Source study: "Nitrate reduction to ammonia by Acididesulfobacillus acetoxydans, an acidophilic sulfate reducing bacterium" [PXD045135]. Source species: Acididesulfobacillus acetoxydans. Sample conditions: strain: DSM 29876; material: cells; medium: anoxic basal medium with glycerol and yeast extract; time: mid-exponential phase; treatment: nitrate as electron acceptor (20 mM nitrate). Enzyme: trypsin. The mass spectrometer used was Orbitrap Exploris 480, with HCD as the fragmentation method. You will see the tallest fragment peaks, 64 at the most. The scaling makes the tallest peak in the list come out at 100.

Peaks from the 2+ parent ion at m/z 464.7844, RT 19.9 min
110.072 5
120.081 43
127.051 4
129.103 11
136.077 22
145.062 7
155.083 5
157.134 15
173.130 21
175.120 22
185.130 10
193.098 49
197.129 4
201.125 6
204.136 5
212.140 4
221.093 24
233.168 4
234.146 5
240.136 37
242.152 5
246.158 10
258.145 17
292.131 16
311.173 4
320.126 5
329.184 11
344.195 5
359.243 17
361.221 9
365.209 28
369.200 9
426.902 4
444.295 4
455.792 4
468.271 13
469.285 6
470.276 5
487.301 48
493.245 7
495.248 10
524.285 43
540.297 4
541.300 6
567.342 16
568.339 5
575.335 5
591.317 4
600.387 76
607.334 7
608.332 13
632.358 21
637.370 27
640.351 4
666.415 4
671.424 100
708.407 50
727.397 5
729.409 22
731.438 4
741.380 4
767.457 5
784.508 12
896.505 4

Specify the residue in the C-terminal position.
Arginine [R].

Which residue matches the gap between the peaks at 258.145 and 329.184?
Gap 71.039: alanine (A), residue mass 71.037.

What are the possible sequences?
GSLALQIAR - 0.99

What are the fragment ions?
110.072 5 ?
120.081 43 ?
127.051 4 b2-H2O
129.103 11 ?
136.077 22 ?
145.062 7 b2
155.083 5 ?
157.134 15 ?
173.130 21 ?
175.120 22 y1
185.130 10 ?
193.098 49 ?
197.129 4 ?
201.125 6 ?
204.136 5 ?
212.140 4 ?
221.093 24 ?
233.168 4 ?
234.146 5 ?
240.136 37 b3-H2O
242.152 5 ?
246.158 10 y2
258.145 17 b3
292.131 16 ?
311.173 4 b4-H2O
320.126 5 ?
329.184 11 b4
344.195 5 ?
359.243 17 y3
361.221 9 ?
365.209 28 ?
369.200 9 ?
426.902 4 ?
444.295 4 ?
455.792 4 ?
468.271 13 ?
469.285 6 ?
470.276 5 y4-NH3
487.301 48 y4
493.245 7 ?
495.248 10 ?
524.285 43 ?
540.297 4 ?
541.300 6 ?
567.342 16 ?
568.339 5 ?
575.335 5 ?
591.317 4 ?
600.387 76 y5
607.334 7 ?
608.332 13 ?
632.358 21 ?
637.370 27 ?
640.351 4 ?
666.415 4 ?
671.424 100 y6
708.407 50 ?
727.397 5 ?
729.409 22 ?
731.438 4 ?
741.380 4 ?
767.457 5 ?
784.508 12 y7
896.505 4 ?
Further peaks fit a co-eluting peptide: GYALYSVR/2 at m/z 464.75, with b2 221.09, b3 292.13, y3 361.22, y4 524.29, y5 637.37, y6 708.41